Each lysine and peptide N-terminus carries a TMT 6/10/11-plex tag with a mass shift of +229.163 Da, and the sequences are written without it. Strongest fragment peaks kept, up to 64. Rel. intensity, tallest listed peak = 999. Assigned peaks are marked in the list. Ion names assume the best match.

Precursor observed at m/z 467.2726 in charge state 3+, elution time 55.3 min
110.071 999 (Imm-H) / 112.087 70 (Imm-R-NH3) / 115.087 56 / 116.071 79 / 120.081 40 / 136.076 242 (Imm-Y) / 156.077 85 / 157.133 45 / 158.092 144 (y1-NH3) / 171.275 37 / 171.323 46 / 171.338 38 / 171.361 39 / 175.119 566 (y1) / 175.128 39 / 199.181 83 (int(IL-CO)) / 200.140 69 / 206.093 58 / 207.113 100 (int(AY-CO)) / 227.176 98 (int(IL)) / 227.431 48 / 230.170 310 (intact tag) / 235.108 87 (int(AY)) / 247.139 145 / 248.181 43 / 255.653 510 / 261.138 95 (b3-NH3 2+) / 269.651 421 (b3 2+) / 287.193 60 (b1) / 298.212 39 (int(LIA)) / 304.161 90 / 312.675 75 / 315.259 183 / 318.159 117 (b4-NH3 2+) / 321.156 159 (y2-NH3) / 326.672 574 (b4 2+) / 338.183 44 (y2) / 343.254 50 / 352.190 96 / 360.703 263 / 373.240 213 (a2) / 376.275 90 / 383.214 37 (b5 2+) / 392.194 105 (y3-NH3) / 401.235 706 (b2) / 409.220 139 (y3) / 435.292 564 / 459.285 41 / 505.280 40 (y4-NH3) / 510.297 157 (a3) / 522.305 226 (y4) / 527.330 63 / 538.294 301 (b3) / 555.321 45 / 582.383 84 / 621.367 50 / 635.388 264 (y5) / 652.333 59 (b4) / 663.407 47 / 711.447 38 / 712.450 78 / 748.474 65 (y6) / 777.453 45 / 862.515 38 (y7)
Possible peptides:
- GNHNILIAYR (firm, 99%)
Mods: only the fixed ones | Matched intensity: 67% | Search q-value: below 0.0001 | Source protein: Inositol-trisphosphate 3-kinase B (ITPKB, P27987) | Residues: 846-855 | Protein's organism: Homo sapiens | Precursor neutral mass: 1398.796 Da | Residues the ladder does not order: none

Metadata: The sample is from Homo sapiens. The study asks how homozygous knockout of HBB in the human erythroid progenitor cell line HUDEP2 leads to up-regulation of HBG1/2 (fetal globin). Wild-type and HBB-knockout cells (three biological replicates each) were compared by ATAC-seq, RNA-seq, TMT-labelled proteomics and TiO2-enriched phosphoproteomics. The sample: strain: HUDEP2; material: cells; mixed conditions: wild type and HBB knockout. Protein cleavage by trypsin. Instrument: LTQ Orbitrap, HCD.